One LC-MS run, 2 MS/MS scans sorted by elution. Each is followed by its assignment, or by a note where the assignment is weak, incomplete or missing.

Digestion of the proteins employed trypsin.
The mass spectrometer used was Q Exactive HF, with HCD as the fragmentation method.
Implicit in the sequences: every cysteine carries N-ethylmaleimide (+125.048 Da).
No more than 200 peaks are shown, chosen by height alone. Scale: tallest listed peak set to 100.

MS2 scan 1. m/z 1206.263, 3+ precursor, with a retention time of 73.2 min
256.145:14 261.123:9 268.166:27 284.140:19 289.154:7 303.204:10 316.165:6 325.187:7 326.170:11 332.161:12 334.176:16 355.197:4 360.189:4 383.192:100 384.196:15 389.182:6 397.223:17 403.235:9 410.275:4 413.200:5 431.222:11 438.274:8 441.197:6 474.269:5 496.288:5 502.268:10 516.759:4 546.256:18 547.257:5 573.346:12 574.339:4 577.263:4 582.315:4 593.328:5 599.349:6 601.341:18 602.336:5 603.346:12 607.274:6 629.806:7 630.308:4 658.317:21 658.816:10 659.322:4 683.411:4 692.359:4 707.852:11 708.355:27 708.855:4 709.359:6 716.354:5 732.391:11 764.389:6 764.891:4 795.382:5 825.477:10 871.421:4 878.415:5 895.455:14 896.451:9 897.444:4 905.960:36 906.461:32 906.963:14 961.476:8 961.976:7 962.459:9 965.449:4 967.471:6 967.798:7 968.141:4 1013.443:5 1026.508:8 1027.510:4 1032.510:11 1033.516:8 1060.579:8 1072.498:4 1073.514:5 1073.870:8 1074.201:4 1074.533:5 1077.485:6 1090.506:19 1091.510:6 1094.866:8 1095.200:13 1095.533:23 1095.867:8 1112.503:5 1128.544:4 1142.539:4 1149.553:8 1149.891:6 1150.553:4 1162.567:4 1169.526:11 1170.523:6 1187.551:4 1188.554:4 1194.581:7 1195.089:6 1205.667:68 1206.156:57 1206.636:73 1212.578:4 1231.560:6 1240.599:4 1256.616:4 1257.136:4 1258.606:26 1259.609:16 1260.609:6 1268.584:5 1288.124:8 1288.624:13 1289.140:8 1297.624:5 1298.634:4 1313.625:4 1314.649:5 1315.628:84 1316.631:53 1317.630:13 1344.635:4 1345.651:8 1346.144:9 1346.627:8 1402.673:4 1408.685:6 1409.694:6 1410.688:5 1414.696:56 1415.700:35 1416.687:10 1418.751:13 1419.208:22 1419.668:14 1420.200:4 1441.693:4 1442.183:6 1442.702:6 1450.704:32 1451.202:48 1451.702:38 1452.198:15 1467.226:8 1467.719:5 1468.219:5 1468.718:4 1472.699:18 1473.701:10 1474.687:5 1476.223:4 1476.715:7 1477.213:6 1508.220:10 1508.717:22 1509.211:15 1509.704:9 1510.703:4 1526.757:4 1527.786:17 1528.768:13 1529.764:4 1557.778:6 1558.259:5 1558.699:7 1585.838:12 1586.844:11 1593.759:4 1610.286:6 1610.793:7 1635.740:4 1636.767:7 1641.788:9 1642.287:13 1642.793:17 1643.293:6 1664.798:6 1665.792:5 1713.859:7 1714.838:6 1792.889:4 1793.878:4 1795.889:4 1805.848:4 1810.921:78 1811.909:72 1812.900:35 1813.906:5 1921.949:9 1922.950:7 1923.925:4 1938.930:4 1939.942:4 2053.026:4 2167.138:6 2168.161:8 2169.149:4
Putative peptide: GIYPAVDPLDSTSTM[+15.9949]LQPWIVGPEHYETAQGVK at M+1
Confidence: 0.99
Labelled peaks:
mz,ion
383.192,internal PAVD
1315.628,y12
1810.921,y16
1811.909,y16 M+1
1414.696,y13
1316.631,y12 M+1
1451.202,y26²⁺ M+1
1451.702,y26²⁺ M+2
905.960,y16²⁺
1415.700,y13 M+1
1812.900,y16 M+2
906.461,y16²⁺ M+1
1450.704,y26²⁺
708.355,y13²⁺ M+1
268.166,internal PAV
1258.606,y11
1095.533,y30³⁺ M+2
1508.717,y27²⁺ M+1
658.317,y12²⁺
284.140,internal PW
601.341,b6
1642.793,y30²⁺ M+2
1527.786,y14
397.223,internal PWI
334.176,b3
1259.609,y11 M+1
1509.211,y27²⁺ M+2
384.196,internal PAVD M+1
1452.198,y26²⁺ M+3
906.963,y16²⁺ M+2
256.145,internal PW-CO
895.455,y8
1095.200,y30³⁺ M+1
1288.624,y23²⁺ M+1
1317.630,y12 M+2
1642.287,y30²⁺ M+1
603.346,y6
332.161,internal YPA
1032.510,y9
431.222,b4
732.391,y7
326.170,internal DPL
707.852,y13²⁺
1508.220,y27²⁺
658.816,y12²⁺ M+1
303.204,y3
502.268,b5
1509.704,y27²⁺ M+3
403.235,a4
896.451,y8 M+1
261.123,internal YP
1346.144,y24²⁺ M+1
1641.788,y30²⁺
1921.949,y17-NH3
1288.124,y23²⁺
961.476,y17-NH3²⁺
1094.866,y30³⁺
1095.867,y30³⁺ M+3
1345.651,y24²⁺
1033.516,y9 M+1
1713.859,y15
629.806,y11²⁺
961.976,y17-NH3²⁺ M+1
1476.715,y27-CH4SO²⁺ M+1
1922.950,y17-NH3 M+1
764.389,y14²⁺
1442.183,y26-H2O²⁺ M+1
709.359,y13²⁺ M+3
1643.293,y30²⁺ M+3
316.165,b3-H2O
1557.778,y28²⁺
1442.702,b26²⁺
441.197,internal DPLD
1477.213,y27-CH4SO²⁺ M+2
1260.609,y11 M+2
1714.838,y31-NH3²⁺
716.354,b7
878.415,y8-NH3
496.288,internal PWIV
1297.624,y12-H2O
593.328,internal PAVDPL
1813.906,y16 M+3
413.200,internal PLDS
474.269,a5
659.322,y12²⁺ M+2
1792.889,y16-H2O
1128.544,b11
630.308,y11²⁺ M+1
764.891,y14²⁺ M+1
708.855,y13²⁺ M+2
1793.878,y16-H2O M+1
1298.634,y12-H2O M+1
516.759,y9²⁺
1441.693,y26-H2O²⁺
1240.599,y11-H2O
1476.223,y27-CH4SO²⁺
1805.848,b17

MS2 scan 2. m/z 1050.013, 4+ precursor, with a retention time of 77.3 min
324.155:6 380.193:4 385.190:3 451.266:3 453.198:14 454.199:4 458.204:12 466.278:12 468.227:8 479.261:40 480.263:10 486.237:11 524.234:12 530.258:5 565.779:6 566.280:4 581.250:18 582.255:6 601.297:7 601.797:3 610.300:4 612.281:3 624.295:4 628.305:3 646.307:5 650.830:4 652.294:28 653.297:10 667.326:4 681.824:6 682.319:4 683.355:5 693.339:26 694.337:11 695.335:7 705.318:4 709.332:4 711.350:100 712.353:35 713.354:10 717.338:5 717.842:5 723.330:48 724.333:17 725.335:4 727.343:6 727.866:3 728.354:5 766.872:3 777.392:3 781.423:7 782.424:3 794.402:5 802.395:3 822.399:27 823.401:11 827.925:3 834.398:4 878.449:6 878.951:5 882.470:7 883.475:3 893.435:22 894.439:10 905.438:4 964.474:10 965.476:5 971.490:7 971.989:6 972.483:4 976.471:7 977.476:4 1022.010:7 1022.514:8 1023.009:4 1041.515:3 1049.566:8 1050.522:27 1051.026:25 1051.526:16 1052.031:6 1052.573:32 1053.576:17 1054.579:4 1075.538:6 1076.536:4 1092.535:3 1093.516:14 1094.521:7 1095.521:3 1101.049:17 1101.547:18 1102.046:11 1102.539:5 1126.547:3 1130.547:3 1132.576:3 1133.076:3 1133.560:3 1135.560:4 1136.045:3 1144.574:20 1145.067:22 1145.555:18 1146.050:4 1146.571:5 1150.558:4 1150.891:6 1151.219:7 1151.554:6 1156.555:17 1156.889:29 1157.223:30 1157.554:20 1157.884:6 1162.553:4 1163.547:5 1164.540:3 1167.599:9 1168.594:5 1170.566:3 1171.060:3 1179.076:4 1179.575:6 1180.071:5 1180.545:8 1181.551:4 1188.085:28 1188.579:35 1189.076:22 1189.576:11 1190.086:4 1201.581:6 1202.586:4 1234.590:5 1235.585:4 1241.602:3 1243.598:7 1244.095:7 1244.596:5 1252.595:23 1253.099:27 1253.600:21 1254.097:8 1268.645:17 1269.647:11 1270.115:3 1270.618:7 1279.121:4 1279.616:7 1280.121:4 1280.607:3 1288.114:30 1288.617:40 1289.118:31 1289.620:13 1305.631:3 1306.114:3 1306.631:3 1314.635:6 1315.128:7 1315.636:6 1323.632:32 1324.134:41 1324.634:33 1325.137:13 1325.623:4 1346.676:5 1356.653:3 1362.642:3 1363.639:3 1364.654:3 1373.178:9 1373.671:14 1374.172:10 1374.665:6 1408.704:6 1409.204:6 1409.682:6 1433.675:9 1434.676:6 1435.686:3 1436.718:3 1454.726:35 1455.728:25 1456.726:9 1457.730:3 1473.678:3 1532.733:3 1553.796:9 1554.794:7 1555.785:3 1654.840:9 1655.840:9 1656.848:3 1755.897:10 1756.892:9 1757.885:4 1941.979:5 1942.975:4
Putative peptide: MTPQPGVP[+15.9949]PEEAGAAVAAESSTGTWTTVWTDGLTSLDRYK at M+3
Confidence: 0.35
Other contenders: MTPQPGVPP[+15.9949]EEAGAAVAAESSTGTWTTVWTDGLTSLDRYK at M+3 [0.35]; MTPQP[+15.9949]GVPPEEAGAAVAAESSTGTWTTVWTDGLTSLDRYK at M+3 [0.20]
Labelled peaks for the leading candidate:
mz,ion
711.350,b7
1324.134,y24²⁺ M+1
479.261,internal PQPGV
1288.617,y23²⁺ M+1
1454.726,y12
712.353,b7 M+1
1188.579,y21²⁺ M+1
1324.634,y24²⁺ M+2
1052.573,y9
1323.632,y24²⁺
1289.118,y23²⁺ M+2
1288.114,y23²⁺
1188.085,y21²⁺
1253.099,y22²⁺ M+1
693.339,b7-H2O
1455.728,y12 M+1
1252.595,y22²⁺
1189.076,y21²⁺ M+2
1145.067,y20²⁺ M+1
1253.600,y22²⁺ M+2
1144.574,y20²⁺
1101.547,y19²⁺ M+1
1268.645,y11
1053.576,y9 M+1
1101.049,y19²⁺
1373.671,y25²⁺ M+1
1289.620,y23²⁺ M+3
1325.137,y24²⁺ M+3
458.204,b4
466.278,y3
1269.647,y11 M+1
1189.576,y21²⁺ M+3
1102.046,y19²⁺ M+2
694.337,b7-H2O M+1
480.263,internal PQPGV M+1
1755.897,y15
713.354,b7 M+2
1374.172,y25²⁺ M+2
1456.726,y12 M+2
1654.840,y14
1373.178,y25²⁺
1756.892,y15 M+1
1553.796,y13
1167.599,y10
1655.840,y14 M+1
1022.514,y17²⁺ M+1
1254.097,y22²⁺ M+3
971.490,y16²⁺
695.335,b7-H2O M+2
1244.095,y22-H2O²⁺ M+1
1243.598,y22-H2O²⁺
882.470,y7
1022.010,y17²⁺
1554.794,y13 M+1
1315.128,y24-H2O²⁺ M+1
1279.616,y23-H2O²⁺ M+1
781.423,y6
878.449,y15²⁺
1409.204,y26²⁺ M+1
1408.704,y26²⁺
1314.635,y24-H2O²⁺
971.989,y16²⁺ M+1
1179.575,y21-NH3²⁺
1374.665,y25²⁺ M+3
1151.554,y10-NH3 M+1
1315.636,y24-H2O²⁺ M+2
1244.596,y22-H2O²⁺ M+2
1168.594,y10 M+1
1102.539,y19²⁺ M+3
1180.071,y21-NH3²⁺ M+1
878.951,y15²⁺ M+1
1941.979,y16
683.355,a7
972.483,y16²⁺ M+2
1150.558,y10-NH3
1280.121,y23-H2O²⁺ M+2
1135.560,y20-H2O²⁺
1942.975,y16 M+1
1757.885,y15 M+2
1279.121,y23-H2O²⁺
1023.009,y17²⁺ M+2
1054.579,y9 M+2
1179.076,y21-H2O²⁺
380.193,internal PQPG
883.475,y7 M+1
612.281,b6
1656.848,y14 M+2
1364.654,y25-NH3²⁺
777.392,y13²⁺
727.866,y12²⁺
782.424,y6 M+1
1041.515,y18-H2O²⁺
1457.730,y12 M+3
1092.535,y19-NH3²⁺
1436.718,y12-H2O
1136.045,y20-NH3²⁺
1555.785,y13 M+2
827.925,y14²⁺